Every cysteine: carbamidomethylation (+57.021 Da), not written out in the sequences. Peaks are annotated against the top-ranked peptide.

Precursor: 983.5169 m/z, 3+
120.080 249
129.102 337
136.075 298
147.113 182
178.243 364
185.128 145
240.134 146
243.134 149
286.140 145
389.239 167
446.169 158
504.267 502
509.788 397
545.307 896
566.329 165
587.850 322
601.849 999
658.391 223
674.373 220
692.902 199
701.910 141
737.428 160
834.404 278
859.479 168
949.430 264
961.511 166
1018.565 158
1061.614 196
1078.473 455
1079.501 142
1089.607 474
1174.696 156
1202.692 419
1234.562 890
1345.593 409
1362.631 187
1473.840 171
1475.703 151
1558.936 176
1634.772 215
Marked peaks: 147.11 is y1+ | 389.24 is y3+ | 504.27 is y4+ | 674.37 is y6+ | 834.40 is y7+ | 949.43 is y8+ | 1078.47 is y9+ | 1234.56 is y11+ | 1362.63 is y12+ | 1475.70 is y13+ | 1018.57 is b8+ | 509.79 is b8++ | 1089.61 is b9+ | 545.31 is b9++ | 1202.69 is b10+ | 601.85 is b10++ | 658.39 is b11++ | 701.91 is b12++ | 1473.84 is b13+ | 737.43 is b13++ | 129.10 is y1-H2O+ | 1345.59 is y12-NH3+ | 692.90 is b12-H2O++ | 1061.61 is a9+ | 1174.70 is a10+ | 185.13 is internal LA | 243.13 is internal LE | 286.14 is internal GVE | 446.17 is internal DCGI | 136.08 is imm. Y
Assignment: KLDRYTQLALISAIQGVEDCGIDLEK [99%]
Chemical formula: C128H214N34O43S
Precursor error: -1.2 ppm
Share of listed intensity explained: 82%
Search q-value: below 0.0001
Protein: 3-oxoacyl-[acyl-carrier-protein] synthase 2 (fabF, A0A2D3LI89)
Residues: 70-95
Neutral mass: 2947.529 Da
Order not fixed by the main ion series: K1-L8, G16-V17, G21-I22, L24-E25

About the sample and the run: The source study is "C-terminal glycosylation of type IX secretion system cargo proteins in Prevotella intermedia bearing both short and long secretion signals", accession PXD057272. The analysed material came from Prevotella intermedia ATCC 25611 = DSM 20706. Sample details: strain: ATCC 25611; medium: brain-heart infusion and tryptic soy broth with hemin, vitamin K and cysteine; time: 24 h growth. The peptides result from digestion with trypsin. For these measurements the instrument was Orbitrap Fusion Lumos.